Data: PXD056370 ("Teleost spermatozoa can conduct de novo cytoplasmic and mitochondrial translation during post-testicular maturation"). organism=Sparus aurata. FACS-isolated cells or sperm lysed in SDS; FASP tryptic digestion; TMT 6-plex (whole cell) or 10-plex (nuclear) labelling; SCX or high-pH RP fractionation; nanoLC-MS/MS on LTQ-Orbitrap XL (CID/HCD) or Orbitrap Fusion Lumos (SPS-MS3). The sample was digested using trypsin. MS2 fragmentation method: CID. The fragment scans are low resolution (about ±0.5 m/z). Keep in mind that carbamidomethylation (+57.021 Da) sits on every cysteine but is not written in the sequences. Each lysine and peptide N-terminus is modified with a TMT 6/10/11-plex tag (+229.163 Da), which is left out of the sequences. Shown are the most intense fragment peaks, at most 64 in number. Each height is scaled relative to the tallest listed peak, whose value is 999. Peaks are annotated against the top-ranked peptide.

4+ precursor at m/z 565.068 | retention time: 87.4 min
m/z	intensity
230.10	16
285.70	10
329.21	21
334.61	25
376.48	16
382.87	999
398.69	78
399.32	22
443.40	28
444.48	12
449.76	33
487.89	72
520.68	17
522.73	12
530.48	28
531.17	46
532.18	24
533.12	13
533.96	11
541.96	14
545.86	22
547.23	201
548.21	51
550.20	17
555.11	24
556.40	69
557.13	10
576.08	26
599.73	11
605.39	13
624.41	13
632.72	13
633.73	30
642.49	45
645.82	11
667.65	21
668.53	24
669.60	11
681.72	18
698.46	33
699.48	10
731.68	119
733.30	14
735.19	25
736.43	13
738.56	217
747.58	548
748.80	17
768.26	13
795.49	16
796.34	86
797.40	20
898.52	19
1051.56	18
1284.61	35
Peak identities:
* 667.65 = y4
* 382.87 = y5++
* 487.89 = y7++
* 731.68 = y12++
* 329.21 = b1
* 443.40 = b2
* 668.53 = b4
* 642.49 = b10++
* 747.58 = b12++
* 547.23 = b8-NH3++
* 738.56 = b12-H2O++
* 796.34 = b13++ or b5
* 669.60 = b4 13C
Match: VNPQQPTDSSPIPPPPK
Estimated probability: 99%
Lower-ranked matches: none in contention
Mods: only the fixed ones | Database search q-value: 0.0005 | Observed mass: 2256.243 Da | Residues whose order the peaks leave open: P3-Q4, P6-S10, P11-I12, P14-K17